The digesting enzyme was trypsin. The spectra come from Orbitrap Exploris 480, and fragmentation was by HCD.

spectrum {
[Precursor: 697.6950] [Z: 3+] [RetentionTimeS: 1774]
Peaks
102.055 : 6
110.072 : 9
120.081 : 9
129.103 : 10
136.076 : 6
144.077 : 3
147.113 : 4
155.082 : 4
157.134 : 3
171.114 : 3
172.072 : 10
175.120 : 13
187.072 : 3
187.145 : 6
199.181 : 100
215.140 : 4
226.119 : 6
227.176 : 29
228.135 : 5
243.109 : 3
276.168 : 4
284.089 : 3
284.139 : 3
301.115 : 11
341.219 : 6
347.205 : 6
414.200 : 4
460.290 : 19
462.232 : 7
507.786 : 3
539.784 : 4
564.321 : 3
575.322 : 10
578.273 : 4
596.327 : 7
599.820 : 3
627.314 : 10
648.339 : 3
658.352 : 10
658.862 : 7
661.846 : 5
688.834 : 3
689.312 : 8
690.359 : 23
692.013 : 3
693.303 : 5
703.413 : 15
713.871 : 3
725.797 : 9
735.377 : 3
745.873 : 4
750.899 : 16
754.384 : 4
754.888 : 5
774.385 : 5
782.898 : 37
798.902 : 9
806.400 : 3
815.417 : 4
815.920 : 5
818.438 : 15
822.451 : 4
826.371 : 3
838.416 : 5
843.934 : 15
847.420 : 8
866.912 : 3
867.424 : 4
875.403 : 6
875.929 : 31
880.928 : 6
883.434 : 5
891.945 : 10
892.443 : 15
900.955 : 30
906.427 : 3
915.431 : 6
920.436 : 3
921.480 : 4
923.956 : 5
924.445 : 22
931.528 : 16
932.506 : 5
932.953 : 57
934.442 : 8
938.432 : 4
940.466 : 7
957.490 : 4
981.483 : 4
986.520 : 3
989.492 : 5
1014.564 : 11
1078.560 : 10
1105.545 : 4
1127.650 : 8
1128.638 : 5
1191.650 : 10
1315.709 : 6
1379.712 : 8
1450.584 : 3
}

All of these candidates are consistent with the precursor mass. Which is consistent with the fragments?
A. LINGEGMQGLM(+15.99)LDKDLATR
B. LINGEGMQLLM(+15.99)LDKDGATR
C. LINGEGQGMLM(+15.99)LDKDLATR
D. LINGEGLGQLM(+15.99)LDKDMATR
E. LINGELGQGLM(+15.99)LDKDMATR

C - LINGEGQGMLM(+15.99)LDKDLATR. How many b and y ions match? 20 for A, 11 for B, 23 for C, 11 for D and 10 for E.

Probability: 99%
Fragment matches:
a2: 199.18
y17++: 932.95
y14++: 782.90
y16++: 875.93
y17-CH4SO++: 900.96
b2: 227.18
y12++: 690.36
y17-NH3++: 924.45
y4: 460.29
y8: 931.53
y14-CH4SO++: 750.90
y7: 818.44
y16-CH4SO++: 843.93
y6: 703.41
y1: 175.12
internal NGE: 301.12
y9-CH4SO: 1014.56
y10: 1191.65
y9: 1078.56
internal NG: 172.07
y5: 575.32
y10-CH4SO: 1127.65
y15++: 847.42
y12: 1379.71
y10++: 596.33
b3: 341.22
y3: 347.21
y12-CH4SO: 1315.71
imm. E: 102.06
y15-CH4SO++ iso1: 815.92
y11++: 661.85
y14-NH3++: 774.39
internal IN: 228.14
y15-H2O++: 838.42
y18++: 989.49
y17-H2O++: 923.96
y13++ iso1: 754.89
y13++: 754.38
y13-NH3++: 745.87
y15-CH4SO++: 815.42
y9++: 539.78
y16-NH3++: 867.42
y2: 276.17
internal INGE: 414.20
y18-CH4SO++: 957.49
internal NG-CO: 144.08
internal GE: 187.07
y9-CH4SO++: 507.79
p-NH3+++: 692.01
internal GQG: 243.11